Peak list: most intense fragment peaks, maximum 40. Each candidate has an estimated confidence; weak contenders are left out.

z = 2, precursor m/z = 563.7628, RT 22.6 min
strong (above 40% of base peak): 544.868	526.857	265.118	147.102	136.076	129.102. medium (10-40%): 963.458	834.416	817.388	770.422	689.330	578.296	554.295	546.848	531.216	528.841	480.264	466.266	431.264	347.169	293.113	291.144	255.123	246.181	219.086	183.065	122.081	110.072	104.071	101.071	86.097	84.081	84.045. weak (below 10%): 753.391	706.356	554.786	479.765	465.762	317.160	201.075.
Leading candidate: YEQQM(+15.99)GQKV - high
Monoisotopic mass: 1125.5125 Da | Precursor error: -1.3 ppm | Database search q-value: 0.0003 | Stretches of unproven order: G6-Q7, K8-V9
What each peak is: 136.076: Y immonium; 265.118: a2; 293.113: b2; 834.416: y7; 84.081: K-17 immonium; 101.071: Q immonium; 246.181: y2; 817.388: y7-17; 963.458: y8; 431.264: y4; 689.330: y6-17; 578.296: y5; 531.216: b4-18; 84.045: E-18 immonium; 706.356: y6

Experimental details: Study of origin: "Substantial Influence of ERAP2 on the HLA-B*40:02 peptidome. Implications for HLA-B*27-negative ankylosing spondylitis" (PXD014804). This one is from Homo sapiens. Recorded for this sample: strain: HMy2.C1R transfected with HLA-B*40:02; material: B lymphoblastoid cells; extract: HLA class I-bound peptides (W6/32 immunoaffinity, acid elution). These are peptides measured without any protease digest. Spectra were recorded on Q Exactive using HCD fragmentation.